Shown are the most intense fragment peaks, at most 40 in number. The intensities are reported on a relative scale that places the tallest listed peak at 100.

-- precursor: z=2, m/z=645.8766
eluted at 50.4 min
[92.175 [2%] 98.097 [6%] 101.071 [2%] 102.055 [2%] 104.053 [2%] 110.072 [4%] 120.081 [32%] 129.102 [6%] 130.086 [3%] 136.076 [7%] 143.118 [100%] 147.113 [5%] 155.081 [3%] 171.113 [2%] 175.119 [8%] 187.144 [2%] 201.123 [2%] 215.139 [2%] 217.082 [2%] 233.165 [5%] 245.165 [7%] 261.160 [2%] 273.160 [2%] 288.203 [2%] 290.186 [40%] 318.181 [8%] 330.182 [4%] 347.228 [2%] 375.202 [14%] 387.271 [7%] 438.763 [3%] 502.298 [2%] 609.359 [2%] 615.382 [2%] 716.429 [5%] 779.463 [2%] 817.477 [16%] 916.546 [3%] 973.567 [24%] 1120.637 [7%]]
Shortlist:
#1 [Carbamidomethyl]-LFGVTTLDVIR, probability 90%
Modified residues: carbamidomethylation on the N-terminus | Monoisotopic mass: 1289.7343 Da | Mass error: +3.3 ppm | Share of listed intensity explained: 80% | From protein: Malate dehydrogenase (mdh, B6EL39) | Position in protein: 143-153 | Protein's organism: Aliivibrio salmonicida
Peak identities: 120.08 [imm. F], 143.12 [a1], 171.11 [b1], 175.12 [y1], 187.14 [internal TL-CO], 201.12 [internal VT], 215.14 [internal TL], 288.20 [y2], 290.19 [a2], 318.18 [b2], 375.20 [b3], 387.27 [y3], 502.30 [y4], 615.38 [y5], 716.43 [y6], 817.48 [y7], 916.55 [y8], 973.57 [y9], 1120.64 [y10]

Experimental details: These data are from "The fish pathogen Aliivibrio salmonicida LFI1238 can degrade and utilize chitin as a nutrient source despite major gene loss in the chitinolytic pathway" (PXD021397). The sample material stems from Aliivibrio salmonicida LFI1238. Recorded for this sample: strain: LFI1238; medium: minimal medium with 1% beta-chitin as sole carbon source; time: mid-exponential phase. Protease: trypsin. Which instrument and fragmentation? Q Exactive and HCD.